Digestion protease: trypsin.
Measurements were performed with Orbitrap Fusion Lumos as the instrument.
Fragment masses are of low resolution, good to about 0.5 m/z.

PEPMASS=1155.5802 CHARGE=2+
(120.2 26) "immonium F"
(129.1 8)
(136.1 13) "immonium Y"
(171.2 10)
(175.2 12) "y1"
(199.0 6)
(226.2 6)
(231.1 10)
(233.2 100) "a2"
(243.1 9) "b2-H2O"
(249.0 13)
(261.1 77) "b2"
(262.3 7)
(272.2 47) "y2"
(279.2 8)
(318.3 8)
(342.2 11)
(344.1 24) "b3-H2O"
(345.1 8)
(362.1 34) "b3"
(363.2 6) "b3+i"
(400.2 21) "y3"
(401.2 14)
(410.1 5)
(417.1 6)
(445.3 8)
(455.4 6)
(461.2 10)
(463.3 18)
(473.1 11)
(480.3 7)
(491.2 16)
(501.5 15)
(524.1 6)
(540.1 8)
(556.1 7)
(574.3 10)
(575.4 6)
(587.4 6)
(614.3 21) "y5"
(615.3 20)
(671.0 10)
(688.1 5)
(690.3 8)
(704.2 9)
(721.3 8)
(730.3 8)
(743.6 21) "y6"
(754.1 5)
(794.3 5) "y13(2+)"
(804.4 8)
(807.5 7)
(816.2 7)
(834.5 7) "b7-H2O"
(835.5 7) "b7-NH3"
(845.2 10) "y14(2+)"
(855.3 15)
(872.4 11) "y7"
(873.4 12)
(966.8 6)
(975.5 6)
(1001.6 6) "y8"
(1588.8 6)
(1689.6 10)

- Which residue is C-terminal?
  Arginine, i.e. R.

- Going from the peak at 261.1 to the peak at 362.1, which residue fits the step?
  Delta = 101.0; match: threonine (T) (residue mass 101.0).

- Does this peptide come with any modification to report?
  No, none.

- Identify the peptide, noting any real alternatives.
  LFTPYTETEINEEELTKPR
How sure: confident
Other contenders: nothing close

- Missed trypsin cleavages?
  Missed cleavages: none.